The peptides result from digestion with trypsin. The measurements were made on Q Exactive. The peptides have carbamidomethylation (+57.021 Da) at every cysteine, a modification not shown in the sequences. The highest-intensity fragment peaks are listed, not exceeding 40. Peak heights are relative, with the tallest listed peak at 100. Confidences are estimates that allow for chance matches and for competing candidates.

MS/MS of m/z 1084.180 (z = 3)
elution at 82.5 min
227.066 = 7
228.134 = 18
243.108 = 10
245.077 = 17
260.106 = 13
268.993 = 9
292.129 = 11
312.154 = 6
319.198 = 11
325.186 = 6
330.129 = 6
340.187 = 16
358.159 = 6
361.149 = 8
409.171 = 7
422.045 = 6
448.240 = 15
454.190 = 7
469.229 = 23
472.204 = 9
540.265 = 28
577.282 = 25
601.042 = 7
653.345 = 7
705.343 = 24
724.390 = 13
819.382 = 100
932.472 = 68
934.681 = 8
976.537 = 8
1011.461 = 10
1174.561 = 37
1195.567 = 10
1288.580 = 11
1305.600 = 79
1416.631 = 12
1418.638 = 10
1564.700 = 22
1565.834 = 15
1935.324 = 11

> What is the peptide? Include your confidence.
EDLNPIEEALAYQSIMQMNQINQEETAK
Certainty: secure, 99%
Next best: -

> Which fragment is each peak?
[(819.382, "y7"), (1305.600, "y11"), (932.472, "y8"), (1174.561, "y10"), (540.265, "int(PIEEA)"), (577.282, "y5"), (705.343, "y6"), (469.229, "int(PIEE)"), (1564.700, "y13"), (228.134, "int(LN)"), (245.077, "b2"), (340.187, "int(PIE)"), (448.240, "y4"), (260.106, "int(MQ)"), (1416.631, "y12-NH3"), (1288.580, "y11-NH3"), (319.198, "y3"), (292.129, "int(YQ)"), (1011.461, "b9"), (1195.567, "b11"), (243.108, "int(NQ)"), (472.204, "b4"), (653.345, "int(PIEEAL)"), (454.190, "b4-H2O"), (227.066, "b2-H2O"), (330.129, "int(EEA)"), (325.186, "int(LNP)"), (358.159, "b3")]

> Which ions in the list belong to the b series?
b2, b3, b4, b9 and b11.

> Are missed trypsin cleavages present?
The peptide contains none.